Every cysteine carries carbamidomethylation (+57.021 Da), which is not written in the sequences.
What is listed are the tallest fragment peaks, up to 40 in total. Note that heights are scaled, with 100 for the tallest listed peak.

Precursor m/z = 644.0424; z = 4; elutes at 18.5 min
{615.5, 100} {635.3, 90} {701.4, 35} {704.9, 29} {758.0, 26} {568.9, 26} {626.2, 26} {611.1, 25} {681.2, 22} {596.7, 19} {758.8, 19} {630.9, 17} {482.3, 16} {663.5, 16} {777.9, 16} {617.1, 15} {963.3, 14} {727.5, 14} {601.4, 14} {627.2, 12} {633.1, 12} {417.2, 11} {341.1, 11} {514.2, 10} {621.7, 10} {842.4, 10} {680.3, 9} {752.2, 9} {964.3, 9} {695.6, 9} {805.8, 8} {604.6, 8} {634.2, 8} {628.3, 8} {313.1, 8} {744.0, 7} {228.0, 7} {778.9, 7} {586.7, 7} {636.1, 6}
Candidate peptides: {"N(deam)GECATKKETCTTKPGETCMIR": 0.85}
Theoretical neutral mass: 2572.1390 Da; Precursor mass error: +0.6 ppm; Cleavages seen: 9 of 21; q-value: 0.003; Neutral mass: 2572.140 Da; Order not shown by the fragments: N1-C4, T6-K7, C11-T12, T13-K14, P15-E17, T18-R22
Ion assignments:
m/z 680.3: y5
m/z 963.3: y8
m/z 482.3: y8^2
m/z 596.7: y10^2
m/z 727.5: y12^2
m/z 777.9: y13^2
m/z 842.4: y14^2
m/z 604.6: y15^3
m/z 681.2: y17^3
m/z 704.9: y18^3
m/z 805.8: b14^2
m/z 964.3: y8 iso1

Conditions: The origin of the sample is Mus musculus. Digestion enzyme: trypsin. Analysis was carried out on LTQ Orbitrap Velos. The fragment scans are low resolution (about ±0.5 m/z).